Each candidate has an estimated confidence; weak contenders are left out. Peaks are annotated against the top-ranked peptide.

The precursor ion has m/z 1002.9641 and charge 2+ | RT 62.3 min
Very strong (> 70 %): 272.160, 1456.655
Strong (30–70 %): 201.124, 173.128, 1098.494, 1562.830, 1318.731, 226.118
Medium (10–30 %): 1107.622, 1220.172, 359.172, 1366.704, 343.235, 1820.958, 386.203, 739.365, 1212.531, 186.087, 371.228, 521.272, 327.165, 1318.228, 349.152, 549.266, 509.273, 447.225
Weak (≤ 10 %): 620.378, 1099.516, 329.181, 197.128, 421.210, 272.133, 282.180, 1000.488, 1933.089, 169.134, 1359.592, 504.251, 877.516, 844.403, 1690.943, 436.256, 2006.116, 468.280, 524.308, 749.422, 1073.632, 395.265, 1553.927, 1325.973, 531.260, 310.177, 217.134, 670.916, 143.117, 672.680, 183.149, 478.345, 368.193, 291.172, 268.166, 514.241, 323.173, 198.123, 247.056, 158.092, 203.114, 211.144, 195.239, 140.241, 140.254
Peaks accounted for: 310.177 y2 +YK, 509.273 y4 +AQ, 739.365 y6 +TE, 1098.494 y9 +PC(+45.99)L, 1212.531 y10 +N, 1359.592 y11 +F, 1456.655 y12 +P, 201.124 b2 +SL, 329.181 b3 +Q, 386.203 b4 +G, 549.266 b5 +Y, 421.210 y3-NH3, 368.193 b4-H2O, 531.260 b5-H2O, 173.128 a2, 521.272 a5, 349.152 internal QGY, 359.172 internal PFN
Sequences that fit:
* SLQGYPFNPC(+45.99)LTEAQYK 0.99
PTMs: methylthio (MMTS) blocking on C10
Formula: C90H133N21O27S2
Calculated mass: 2003.9121 Da
Cleavages seen: 10 of 16
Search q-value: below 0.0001
Measured neutral mass: 2003.914 Da
Residues whose order the peaks leave open: S1-L2, P9-L11, T12-E13, A14-Q15, Y16-K17

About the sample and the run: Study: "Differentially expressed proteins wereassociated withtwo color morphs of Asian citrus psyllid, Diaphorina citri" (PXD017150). This sample is of Diaphorina citri origin. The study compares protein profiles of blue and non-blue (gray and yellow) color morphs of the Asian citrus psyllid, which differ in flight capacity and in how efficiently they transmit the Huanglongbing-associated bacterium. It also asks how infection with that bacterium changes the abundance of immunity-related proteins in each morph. Whole psyllids cryoground, TCA/acetone precipitation, urea/TEAB resuspension, DTT reduction, MMTS alkylation, trypsin digestion, MCX SPE cleanup; LC-MS/MS on a Q Exactive. Digestion protease: trypsin. Instrument: Q Exactive.